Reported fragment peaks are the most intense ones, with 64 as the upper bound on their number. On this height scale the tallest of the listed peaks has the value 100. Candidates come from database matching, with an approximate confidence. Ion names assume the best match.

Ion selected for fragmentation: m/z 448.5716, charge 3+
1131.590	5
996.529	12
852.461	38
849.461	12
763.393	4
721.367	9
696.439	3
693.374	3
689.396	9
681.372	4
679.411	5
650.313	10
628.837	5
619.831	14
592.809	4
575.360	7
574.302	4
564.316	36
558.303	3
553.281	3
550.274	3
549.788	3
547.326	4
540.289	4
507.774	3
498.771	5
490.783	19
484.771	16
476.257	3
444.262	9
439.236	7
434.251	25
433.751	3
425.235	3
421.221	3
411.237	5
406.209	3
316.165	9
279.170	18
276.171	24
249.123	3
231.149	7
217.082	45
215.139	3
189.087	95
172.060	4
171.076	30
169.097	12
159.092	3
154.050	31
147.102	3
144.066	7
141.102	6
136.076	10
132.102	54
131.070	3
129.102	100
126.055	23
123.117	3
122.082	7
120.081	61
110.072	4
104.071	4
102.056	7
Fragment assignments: y1 at 132.102 | y2 at 279.170 | y5 at 575.360 | y6 at 689.396 | y7 at 852.461 | y8²⁺ at 490.783 | y9²⁺ at 564.316 | y10²⁺ at 628.837 | b2 at 217.082 | y10-H2O²⁺ at 619.831 | a2 at 189.087 | int. PA-CO at 141.102 | int. PA at 169.097 | int. FK at 276.171 | int. PAF at 316.165 | int. KYN at 406.209 | int. NKPA at 411.237 | int. FKY at 439.236 | int. KPAF at 444.262 | int. FKYN at 553.281 | immonium E at 102.056 | immonium F at 120.081 | immonium Y at 136.076
Best candidate: SEFKYNKPAFL (prob. 0.99)
Molecular formula: C65H94N14O17 | Monoisotopic mass: 1342.6921 Da | Matched intensity: 56% | Cleavages seen: 8 of 10 | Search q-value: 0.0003 | Protein: Ubiquitin-conjugating enzyme E2 T (UBE2T, Q9NPD8) | Protein positions: 130-140 | Protein's organism: Homo sapiens | Measured neutral mass: 1342.693 Da

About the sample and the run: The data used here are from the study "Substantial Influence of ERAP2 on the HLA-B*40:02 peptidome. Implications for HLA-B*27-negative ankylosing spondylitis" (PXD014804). Origin (species): Homo sapiens. Was there a digestion step? No, the peptides were measured without protease treatment. The mass spectrometer used was Q Exactive, with HCD as the fragmentation method.